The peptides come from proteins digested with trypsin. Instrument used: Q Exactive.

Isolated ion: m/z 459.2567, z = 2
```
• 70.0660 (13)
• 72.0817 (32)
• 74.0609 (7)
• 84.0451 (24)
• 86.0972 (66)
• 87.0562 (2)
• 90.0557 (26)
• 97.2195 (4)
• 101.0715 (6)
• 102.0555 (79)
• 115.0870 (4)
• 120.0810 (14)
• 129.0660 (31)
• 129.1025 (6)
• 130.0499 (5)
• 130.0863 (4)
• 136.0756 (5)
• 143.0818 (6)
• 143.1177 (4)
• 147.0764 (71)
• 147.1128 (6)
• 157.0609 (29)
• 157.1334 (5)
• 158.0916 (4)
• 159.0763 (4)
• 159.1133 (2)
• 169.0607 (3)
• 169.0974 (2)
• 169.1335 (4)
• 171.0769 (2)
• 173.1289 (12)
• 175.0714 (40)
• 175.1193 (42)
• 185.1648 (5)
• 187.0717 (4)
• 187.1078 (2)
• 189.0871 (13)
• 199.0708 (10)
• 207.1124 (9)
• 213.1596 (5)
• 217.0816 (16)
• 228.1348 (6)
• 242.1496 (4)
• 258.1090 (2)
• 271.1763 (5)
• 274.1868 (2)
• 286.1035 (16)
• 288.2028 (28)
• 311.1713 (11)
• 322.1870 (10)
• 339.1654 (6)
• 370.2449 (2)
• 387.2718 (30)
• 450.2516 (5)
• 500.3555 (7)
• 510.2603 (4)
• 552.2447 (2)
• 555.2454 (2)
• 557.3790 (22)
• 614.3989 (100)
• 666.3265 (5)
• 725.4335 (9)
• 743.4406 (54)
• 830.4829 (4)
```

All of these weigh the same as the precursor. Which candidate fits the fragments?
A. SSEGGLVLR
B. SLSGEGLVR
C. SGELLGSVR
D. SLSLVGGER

Answer: A, SSEGGLVLR. The b and y ions that match come to 8 for A, 4 for B, 3 for C and 2 for D.

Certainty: 99%
Identified fragments:
72.0817	imm. V
84.0451	imm. E-H2O
86.0972	imm. L/I
102.0555	imm. E
147.0764	a2
157.0609	b2-H2O
158.0916	y1-NH3
159.0763	int. EG-CO
169.0607	int. EG-H2O
175.0714	b2
175.1193	y1
185.1648	int. LV-CO
187.0717	int. EG
189.0871	int. SE-CO
199.0708	int. SE-H2O
213.1596	int. LV
217.0816	int. SE
228.1348	int. GGL
271.1763	y2-NH3
286.1035	b3-H2O
288.2028	y2
370.2449	y3-NH3
387.2718	y3
450.2516	precursor-H2O^2+
500.3555	y4
557.3790	y5
614.3989	y6
725.4335	y7-H2O
743.4406	y7